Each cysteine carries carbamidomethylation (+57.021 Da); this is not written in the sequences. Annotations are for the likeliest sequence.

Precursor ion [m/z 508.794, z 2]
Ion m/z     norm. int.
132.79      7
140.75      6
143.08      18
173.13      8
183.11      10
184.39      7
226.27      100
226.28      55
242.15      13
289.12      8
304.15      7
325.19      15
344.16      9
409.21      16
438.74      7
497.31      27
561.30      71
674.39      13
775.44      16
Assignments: 561.30: y5 | 674.39: y6 +I | 775.44: y7 +T | 143.08: b2 +AA | 242.15: b3 +V | 497.31: y5-CH4SO | 325.19: b4-H2O | 344.16: int. PVM[Oxidation]
Best hit: AAVTIPVM[Oxidation]AK
Assignment confidence: 90%
Matched intensity: 44% | Bond coverage: 4 of 9 | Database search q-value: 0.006 | Protein: pyridoxal 5'-phosphate synthase (glutamine hydrolyzing) (CHLRE_15g643550v5, A0A2K3CWZ6) | Taxon: Chlamydomonas reinhardtii

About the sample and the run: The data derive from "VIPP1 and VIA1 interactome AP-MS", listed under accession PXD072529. The study's record names Synechocystis sp. PCC 6803 and Chlamydomonas reinhardtii. Sample details: extract: co-immunoprecipitation eluate, in-gel trypsin digest. Proteins were cut into peptides with trypsin. Dissociation method: HCD.